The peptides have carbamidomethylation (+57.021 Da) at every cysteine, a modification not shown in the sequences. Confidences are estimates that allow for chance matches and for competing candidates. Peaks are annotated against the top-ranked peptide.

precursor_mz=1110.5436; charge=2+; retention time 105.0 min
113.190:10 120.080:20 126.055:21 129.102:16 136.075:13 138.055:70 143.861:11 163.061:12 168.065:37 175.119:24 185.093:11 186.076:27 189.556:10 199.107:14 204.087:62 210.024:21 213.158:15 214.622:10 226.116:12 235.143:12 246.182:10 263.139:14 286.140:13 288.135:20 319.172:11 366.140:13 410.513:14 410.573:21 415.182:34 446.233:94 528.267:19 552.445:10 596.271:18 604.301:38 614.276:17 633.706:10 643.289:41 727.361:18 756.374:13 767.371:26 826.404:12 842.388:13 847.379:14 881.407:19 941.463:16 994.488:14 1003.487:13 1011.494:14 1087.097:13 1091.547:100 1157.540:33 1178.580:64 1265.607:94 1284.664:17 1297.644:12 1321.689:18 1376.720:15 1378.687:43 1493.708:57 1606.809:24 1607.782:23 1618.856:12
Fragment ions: Y immonium 136.075; y1 175.119; SP internal 185.093; PT internal 199.107; GAP internal 226.116; PTS internal 286.140; PTSE internal 415.182; y4 446.233; PTSEI internal 528.267; b7-H2O 596.271; y6 604.301; b7 614.276; PTSEID internal 643.289; b8 727.361; y7 767.371; b9 842.388; y8 881.407; y9 994.488; y10 1091.547; y11 1178.580; y12 1265.607; y13 1378.687; y14 1493.708; y15 1606.809
Peptide call: AGAPTSEIDLSSPLNYGTPSSR
Match confidence: almost certain
Mods: none
Molecular formula: C94H150N26O36
Theoretical neutral mass: 2219.0706 Da
Mass error: +0.9 ppm
Share of listed intensity explained: 54%
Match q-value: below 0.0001
Measured neutral mass: 2219.073 Da

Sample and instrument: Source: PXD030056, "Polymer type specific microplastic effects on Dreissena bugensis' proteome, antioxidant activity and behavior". The sample under study is from Dreissena rostriformis bugensis. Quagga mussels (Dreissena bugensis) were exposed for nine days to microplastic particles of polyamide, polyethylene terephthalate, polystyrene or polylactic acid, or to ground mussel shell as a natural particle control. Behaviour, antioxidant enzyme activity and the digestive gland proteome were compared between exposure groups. Experimental condition: material: digestive gland. The protease here was trypsin. Recorded on Q Exactive HF-X.